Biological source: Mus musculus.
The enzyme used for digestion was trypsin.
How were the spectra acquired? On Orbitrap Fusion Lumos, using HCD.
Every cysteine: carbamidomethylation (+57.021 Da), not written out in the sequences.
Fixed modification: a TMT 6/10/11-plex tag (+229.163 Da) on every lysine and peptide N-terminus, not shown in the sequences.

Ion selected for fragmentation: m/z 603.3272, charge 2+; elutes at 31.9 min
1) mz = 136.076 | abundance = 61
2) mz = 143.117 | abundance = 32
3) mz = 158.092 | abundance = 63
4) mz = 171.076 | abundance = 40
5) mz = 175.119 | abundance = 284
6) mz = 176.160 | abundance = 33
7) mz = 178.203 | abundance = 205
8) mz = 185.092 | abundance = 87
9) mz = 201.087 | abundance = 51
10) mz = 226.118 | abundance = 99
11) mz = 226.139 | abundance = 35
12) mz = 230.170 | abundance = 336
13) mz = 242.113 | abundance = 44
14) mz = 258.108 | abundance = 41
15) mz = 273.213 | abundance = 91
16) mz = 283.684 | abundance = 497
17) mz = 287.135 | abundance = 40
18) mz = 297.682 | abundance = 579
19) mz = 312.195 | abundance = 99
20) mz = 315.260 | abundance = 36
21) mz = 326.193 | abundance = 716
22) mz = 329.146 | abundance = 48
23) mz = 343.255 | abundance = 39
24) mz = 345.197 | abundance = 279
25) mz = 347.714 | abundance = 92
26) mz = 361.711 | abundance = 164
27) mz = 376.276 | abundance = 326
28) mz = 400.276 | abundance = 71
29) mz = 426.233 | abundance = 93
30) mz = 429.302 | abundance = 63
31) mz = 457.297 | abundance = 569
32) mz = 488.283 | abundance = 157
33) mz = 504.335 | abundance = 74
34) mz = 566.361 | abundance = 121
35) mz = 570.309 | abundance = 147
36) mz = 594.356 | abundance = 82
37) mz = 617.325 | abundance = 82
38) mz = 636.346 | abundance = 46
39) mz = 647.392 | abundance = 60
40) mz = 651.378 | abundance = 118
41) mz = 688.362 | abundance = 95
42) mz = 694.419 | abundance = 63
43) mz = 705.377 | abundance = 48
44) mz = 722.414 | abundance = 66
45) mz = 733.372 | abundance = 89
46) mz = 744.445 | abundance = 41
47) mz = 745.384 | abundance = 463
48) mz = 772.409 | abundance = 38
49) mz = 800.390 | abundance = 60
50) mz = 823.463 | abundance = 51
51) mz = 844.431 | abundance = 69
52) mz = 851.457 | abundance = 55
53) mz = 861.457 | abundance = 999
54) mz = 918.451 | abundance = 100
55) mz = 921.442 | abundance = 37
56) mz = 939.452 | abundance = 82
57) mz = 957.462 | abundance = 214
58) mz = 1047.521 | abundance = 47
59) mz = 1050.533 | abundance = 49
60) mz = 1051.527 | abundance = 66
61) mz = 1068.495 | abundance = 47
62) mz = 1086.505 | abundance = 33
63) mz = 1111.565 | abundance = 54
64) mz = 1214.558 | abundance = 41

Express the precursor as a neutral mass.
1204.640 Da; that is (m/z − 1.00728) times 2.

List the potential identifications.
- DPQYQGLR | secure

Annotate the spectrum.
{"136.076": "imm(Y)", "158.092": "y1-NH3", "175.119": "y1", "230.170": "cleaved tag", "345.197": "b1", "570.309": "b3", "636.346": "y5", "705.377": "a4", "733.372": "b4", "844.431": "y7-NH3", "861.457": "y7", "918.451": "b6"}